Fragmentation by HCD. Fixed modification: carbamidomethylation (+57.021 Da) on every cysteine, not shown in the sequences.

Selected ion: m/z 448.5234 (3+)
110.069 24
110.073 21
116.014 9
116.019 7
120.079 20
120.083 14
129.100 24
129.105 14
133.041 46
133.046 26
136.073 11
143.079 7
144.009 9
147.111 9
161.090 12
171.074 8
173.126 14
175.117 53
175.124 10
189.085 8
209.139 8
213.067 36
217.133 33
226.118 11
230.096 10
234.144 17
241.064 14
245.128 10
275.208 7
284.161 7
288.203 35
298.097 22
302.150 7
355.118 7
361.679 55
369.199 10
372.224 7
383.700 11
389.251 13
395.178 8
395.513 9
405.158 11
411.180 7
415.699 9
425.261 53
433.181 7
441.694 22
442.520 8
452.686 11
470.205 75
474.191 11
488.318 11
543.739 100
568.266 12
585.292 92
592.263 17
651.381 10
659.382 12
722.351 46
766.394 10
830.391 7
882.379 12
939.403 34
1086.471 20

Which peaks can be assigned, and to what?
y8²⁺ 543.739 | y4 585.292 | y7²⁺ 470.205 | y5²⁺ 361.679 | y3 425.261 | y1 175.117 | y5 722.351 | a1 133.041 | y2 288.203 | y7 939.403 | int PF-CO 217.133 | y6²⁺ 441.694 | int CH 298.097 | Imm-H 110.073 | y8 1086.471 | y9²⁺ 592.263 | Imm-F 120.083 | y4-NH3 568.266 | y6 882.379 | b3 405.158 | int PF 245.128 | a2 230.096 | y9³⁺ isotope 395.513 | y9³⁺ 395.178 | p-H2O³⁺ 442.520 | y6-NH3²⁺ 433.181 | int PFG 302.150 | int CHL 411.180 | int GCH 355.118

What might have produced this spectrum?
CPFGCHCHLR
Estimated confidence: 99%